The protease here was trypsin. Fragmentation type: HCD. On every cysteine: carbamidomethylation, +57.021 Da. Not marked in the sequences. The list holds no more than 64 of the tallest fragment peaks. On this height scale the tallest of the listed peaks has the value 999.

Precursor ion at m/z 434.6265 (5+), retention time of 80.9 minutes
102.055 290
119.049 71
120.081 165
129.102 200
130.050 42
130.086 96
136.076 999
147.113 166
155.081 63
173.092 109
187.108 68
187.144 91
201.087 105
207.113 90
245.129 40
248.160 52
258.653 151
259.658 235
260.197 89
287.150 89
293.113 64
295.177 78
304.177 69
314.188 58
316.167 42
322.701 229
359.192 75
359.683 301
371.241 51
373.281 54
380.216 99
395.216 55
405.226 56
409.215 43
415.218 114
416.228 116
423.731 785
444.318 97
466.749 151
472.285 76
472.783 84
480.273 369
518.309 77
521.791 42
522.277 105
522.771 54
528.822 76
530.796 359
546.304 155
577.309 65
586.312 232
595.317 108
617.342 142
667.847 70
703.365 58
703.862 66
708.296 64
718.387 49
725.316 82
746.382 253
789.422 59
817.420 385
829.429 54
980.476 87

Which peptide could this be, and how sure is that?
FREIAEAYETLSDANRRK (99%)

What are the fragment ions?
{"147.113": "y1", "322.701": "y5(2+)", "380.216": "y6(2+)", "423.731": "y7(2+)", "480.273": "y8(2+)", "530.796": "y9(2+)", "595.317": "y10(2+)", "304.177": "b2", "546.304": "b4", "617.342": "b5", "746.382": "b6", "817.420": "b7", "409.215": "b7(2+)", "980.476": "b8", "129.102": "y1-18", "130.086": "y1-17", "314.188": "y5-17(2+)", "829.429": "y7-17", "415.218": "y7-17(2+)", "521.791": "y9-18(2+)", "586.312": "y10-18(2+)", "667.847": "y11-18(2+)", "703.365": "y12-18(2+)", "287.150": "b2-17", "405.226": "a3", "518.309": "a4", "718.387": "a6", "789.422": "a7", "173.092": "internal AE-28", "201.087": "internal AE", "293.113": "internal YE", "102.055": "imm E", "120.081": "imm F", "136.076": "imm Y", "703.862": "y12-18(2+)+i"}

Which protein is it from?
DnaJ homolog subfamily B member 9 (DNAJB9, Q9UBS3), residues 67 to 84.

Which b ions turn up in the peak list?
b2, b4, b5, b6, b7 and b8.

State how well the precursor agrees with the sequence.
The deviation from the calculated m/z of 434.6268 is -0.6 ppm.

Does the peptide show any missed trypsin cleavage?
Missed sites: 3, after R2, R16 and R17.